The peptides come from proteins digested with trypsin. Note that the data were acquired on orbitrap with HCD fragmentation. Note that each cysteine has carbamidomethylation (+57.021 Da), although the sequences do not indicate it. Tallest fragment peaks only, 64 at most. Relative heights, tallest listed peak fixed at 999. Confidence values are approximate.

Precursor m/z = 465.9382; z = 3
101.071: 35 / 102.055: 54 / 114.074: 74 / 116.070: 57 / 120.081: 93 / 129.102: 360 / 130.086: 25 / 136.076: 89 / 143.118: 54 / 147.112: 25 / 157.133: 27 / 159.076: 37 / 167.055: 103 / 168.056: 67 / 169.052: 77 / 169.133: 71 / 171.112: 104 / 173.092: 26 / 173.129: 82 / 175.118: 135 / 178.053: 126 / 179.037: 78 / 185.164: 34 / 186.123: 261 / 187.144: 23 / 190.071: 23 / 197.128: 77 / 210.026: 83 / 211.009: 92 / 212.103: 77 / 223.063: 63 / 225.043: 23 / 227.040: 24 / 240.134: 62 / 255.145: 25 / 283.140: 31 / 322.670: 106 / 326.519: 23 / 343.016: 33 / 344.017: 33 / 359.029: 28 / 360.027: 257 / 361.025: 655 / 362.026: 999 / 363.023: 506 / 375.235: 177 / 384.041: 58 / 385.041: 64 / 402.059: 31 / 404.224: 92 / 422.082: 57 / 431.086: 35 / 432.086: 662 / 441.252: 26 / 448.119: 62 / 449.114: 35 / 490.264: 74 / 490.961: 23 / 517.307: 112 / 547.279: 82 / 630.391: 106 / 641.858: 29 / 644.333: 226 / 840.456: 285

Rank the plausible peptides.
IGTVGKPVPGN(deam)SLR (very strong)

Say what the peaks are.
175.118 = y(1) | 375.235 = y(3) | 490.264 = y(4) | 547.279 = y(5) | 644.333 = y(6) | 322.670 = y(6)++ | 840.456 = y(8) | 641.858 = y(13)++ | 171.112 = b(2) | 143.118 = a(2)

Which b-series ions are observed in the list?
b2.

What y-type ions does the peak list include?
y1, y3, y4, y5, y6, y8 and y13.